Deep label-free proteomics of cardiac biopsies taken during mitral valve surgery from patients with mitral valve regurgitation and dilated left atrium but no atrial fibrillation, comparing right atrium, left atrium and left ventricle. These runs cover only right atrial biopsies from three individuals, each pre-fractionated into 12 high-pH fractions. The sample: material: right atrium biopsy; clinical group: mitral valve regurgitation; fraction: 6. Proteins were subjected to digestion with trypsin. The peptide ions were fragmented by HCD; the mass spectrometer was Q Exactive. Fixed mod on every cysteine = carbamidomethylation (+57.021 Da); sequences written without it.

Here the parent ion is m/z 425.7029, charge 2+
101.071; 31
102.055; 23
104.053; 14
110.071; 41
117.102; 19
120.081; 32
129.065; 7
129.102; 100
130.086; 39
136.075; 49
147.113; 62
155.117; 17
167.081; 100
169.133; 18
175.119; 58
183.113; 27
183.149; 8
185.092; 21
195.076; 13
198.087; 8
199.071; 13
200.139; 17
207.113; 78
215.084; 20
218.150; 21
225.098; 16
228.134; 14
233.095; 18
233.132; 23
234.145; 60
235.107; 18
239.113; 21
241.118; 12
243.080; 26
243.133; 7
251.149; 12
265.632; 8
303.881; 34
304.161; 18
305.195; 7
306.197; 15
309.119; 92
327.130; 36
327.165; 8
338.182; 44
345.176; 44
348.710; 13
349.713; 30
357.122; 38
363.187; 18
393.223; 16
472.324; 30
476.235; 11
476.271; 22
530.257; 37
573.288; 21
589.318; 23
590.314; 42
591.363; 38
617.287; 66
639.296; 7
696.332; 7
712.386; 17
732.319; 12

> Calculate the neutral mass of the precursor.
Computed: 849.391 Da. Method: (m/z − 1.00728) × 2.

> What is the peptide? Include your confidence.
EMNLESK (prob. 0.99)

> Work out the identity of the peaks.
129.102 y1-H2O
147.113 y1
234.145 y2
345.176 y3-H2O
590.314 y5
130.086 y1-NH3
357.122 b3-H2O
243.080 b2-H2O
102.055 a1
476.271 y4
573.288 y5-NH3
233.095 a2
363.187 y3
104.053 immonium M

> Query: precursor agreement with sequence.
Calculated m/z: 425.7024; error: +1.2 ppm.

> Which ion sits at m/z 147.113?
That peak, m/z 147.113, is y1: the last residue (K), charge 1+.